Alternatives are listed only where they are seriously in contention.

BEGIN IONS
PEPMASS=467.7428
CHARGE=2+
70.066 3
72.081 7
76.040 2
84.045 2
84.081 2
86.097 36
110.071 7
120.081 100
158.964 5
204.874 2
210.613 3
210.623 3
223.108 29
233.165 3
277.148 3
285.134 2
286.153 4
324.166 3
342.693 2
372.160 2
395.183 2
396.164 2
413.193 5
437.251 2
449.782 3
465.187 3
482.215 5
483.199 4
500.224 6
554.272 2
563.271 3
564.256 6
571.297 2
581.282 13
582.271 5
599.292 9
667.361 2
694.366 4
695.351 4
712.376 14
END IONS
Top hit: QFHSVLFG 99%
PTMs: none; Molecular formula: C45H63N11O11; Calculated mass: 933.4709 Da; Protein: Uncharacterized protein (NVIE_012380, A0A060HQN3); Protein positions: 351-358; Measured neutral mass: 933.471 Da; Order taken from the database: Q1-H3
Ion assignments:
72.081	imm(V)
76.040	y1
84.045	imm(Q-NH3)
86.097	imm(L/I)
110.071	imm(H)
120.081	imm(F)
223.108	y2
285.134	int. FH
324.166	int. HSV
395.183	b3-H2O
396.164	b3-NH3
413.193	b3
437.251	int. HSVL
482.215	b4-H2O
483.199	b4-NH3
500.224	b4
571.297	a5
581.282	b5-H2O
582.271	b5-NH3
599.292	b5
694.366	b6-H2O
695.351	b6-NH3
712.376	b6

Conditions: Species sampled: Nitrososphaera viennensis EN76. Sample conditions: strain: EN76; material: membrane fraction; medium: freshwater medium with ammonium chloride and pyruvate; setting: continuous bioreactor culture; extract: n-dodecyl-beta-D-maltoside solubilised membrane proteins, gel bands. The digestion used trypsin. Spectra from Q Exactive HF. Peaks come from MaxQuant's processed lists, in which most multiply charged fragments are given as 1+.